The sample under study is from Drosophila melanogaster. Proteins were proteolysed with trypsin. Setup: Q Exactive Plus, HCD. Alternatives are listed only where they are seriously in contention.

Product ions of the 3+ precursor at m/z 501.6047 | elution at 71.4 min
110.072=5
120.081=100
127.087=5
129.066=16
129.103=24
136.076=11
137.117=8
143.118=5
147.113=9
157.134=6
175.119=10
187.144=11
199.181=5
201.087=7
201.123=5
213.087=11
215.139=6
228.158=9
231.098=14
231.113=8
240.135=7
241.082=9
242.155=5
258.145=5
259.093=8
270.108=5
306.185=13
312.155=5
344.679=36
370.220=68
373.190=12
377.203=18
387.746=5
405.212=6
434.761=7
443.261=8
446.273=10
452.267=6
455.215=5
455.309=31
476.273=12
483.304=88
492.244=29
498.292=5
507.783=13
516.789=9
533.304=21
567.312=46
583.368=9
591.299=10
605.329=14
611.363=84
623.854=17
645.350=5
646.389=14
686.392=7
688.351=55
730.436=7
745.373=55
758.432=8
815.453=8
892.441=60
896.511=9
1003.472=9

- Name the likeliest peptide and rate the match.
  * RGVGIQFGPDVTEK [high]

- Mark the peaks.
  120.081 imm F, 129.103 y1-H2O, 147.113 y1, 201.123 int(VT), 213.087 int(PD), 231.098 int(TE), 242.155 b5(2+), 258.145 y2-H2O, 270.108 int(GPD), 306.185 b6(2+), 312.155 int(PDV), 344.679 y6(2+), 370.220 b4, 373.190 y7(2+), 377.203 y3, 455.309 a5, 476.273 y4, 483.304 b5, 583.368 a6, 591.299 y5, 605.329 b12-H2O(2+), 611.363 b6, 688.351 y6, 730.436 a7, 745.373 y7, 758.432 b7, 815.453 b8, 892.441 y8, 1003.472 y9-NH3

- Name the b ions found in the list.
  b4, b5, b6, b7 and b8.

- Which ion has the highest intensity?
  Identity of m/z 120.081: imm F - the immonium ion of phenylalanine.